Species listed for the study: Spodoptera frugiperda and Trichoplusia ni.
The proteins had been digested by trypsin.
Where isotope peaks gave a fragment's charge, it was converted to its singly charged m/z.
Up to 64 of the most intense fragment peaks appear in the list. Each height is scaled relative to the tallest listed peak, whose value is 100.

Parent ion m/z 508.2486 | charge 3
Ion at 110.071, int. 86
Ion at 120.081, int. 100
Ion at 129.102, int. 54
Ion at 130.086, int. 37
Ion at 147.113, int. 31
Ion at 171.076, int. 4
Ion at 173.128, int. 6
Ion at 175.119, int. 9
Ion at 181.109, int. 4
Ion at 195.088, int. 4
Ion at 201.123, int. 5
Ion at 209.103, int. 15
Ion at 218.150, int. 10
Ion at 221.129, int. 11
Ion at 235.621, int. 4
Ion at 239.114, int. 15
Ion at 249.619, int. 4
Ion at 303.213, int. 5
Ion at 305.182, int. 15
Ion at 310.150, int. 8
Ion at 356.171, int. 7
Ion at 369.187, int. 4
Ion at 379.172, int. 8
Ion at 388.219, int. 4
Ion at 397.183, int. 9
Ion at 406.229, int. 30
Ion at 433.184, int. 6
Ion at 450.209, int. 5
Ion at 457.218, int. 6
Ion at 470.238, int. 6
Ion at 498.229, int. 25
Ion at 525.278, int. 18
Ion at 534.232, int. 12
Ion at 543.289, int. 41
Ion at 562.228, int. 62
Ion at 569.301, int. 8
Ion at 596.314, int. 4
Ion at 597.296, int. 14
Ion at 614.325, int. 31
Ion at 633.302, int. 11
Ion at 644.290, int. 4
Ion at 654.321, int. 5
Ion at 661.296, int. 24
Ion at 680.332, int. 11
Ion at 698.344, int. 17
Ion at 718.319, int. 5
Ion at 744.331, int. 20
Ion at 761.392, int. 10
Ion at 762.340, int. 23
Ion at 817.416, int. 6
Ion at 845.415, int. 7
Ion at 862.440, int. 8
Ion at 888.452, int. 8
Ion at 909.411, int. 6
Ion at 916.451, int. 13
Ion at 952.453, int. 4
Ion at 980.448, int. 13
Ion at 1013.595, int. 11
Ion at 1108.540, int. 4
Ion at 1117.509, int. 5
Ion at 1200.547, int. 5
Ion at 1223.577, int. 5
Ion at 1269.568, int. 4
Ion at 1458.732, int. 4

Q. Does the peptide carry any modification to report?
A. Yes, the peptide carries oxidation on M1.

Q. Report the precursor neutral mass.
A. By the relation M = (m/z − 1.00728) × 3, M is 1521.724 Da.

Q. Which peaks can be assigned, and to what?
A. H immonium = 110.071, F immonium = 120.081, y1-H2O = 129.102, y1-NH3 = 130.086, y1 = 147.113, internal AH-CO = 181.109, y2-NH3 = 201.123, internal AH = 209.103, y2 = 218.150, internal HT = 239.114, y3 = 305.182, internal AHT = 310.150, internal FAH = 356.171, b3-CH4SO = 369.187, y4-H2O = 388.219, internal AHTS = 397.183, y4 = 406.229, b3 = 433.184, internal TFAH = 457.218, b4-CH4SO = 498.229, y5-H2O = 525.278, a4 = 534.232, y5 = 543.289, b4 = 562.228, y6-H2O = 596.314, y6-NH3 = 597.296, y6 = 614.325, a5 = 633.302, b11-H2O²⁺ = 644.290, b5 = 661.296, b6-CH4SO = 698.344, b6-H2O = 744.331, y7 = 761.392, b6 = 762.340, y8-NH3 = 845.415, y8 = 862.440, b7 = 909.411, b8-CH4SO = 916.451, a8 = 952.453, b8 = 980.448, b9 = 1117.509, b10-H2O = 1200.547

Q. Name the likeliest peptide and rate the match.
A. M[+15.9949]REEVTFAHTSAK
ID confidence: 0.99

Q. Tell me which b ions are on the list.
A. b3, b4, b5, b6, b7, b8 and b9.

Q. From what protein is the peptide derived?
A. Protein disulfide-isomerase (LOC118272081, A0A9R0D8G2, Spodoptera frugiperda), residues 175 to 187; number of other genes with the same peptide: 1.

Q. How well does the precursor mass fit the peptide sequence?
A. Referenced to the computed m/z of 508.2488, the error is -0.4 ppm.